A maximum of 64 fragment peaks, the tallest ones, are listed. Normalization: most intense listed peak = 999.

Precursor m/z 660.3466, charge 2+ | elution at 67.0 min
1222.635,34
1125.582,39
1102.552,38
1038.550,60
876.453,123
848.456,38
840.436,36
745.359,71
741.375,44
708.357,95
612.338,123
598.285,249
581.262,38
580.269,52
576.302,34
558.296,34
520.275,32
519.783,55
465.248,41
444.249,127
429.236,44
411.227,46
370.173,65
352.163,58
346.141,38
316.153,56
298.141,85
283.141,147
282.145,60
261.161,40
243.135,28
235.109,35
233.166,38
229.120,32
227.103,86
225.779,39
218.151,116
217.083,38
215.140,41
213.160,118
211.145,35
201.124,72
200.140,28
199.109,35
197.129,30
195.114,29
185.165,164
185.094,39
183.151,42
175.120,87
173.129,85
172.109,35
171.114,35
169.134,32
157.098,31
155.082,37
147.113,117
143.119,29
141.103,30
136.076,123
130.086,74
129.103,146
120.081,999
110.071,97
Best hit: PPSPTVEPAPEAK
Assignment confidence: confident
Modifications: none | Molecular formula: C59H94N14O20 | Intensity explained: 31% | Bond coverage: 9 of 12 | Specificity: one end was not made by the enzyme | Order taken from the database: P4-T5, P8-A9, P10-E11
Matched peaks:
y1-H2O	129.103
y1-NH3	130.086
y1	147.113
b2	195.114
y2-H2O	200.140
y2-NH3	201.124
y2	218.151
b3	282.145
internal EPA	298.141
y4	444.249
y10²⁺	519.783
y6	612.338
b7	708.357
y7	741.375
y8	840.436
a9	848.456
b9	876.453
y10	1038.550
b11	1102.552
y11	1125.582
y12	1222.635

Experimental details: Proteins were proteolysed with trypsin. How were the ions fragmented? By HCD.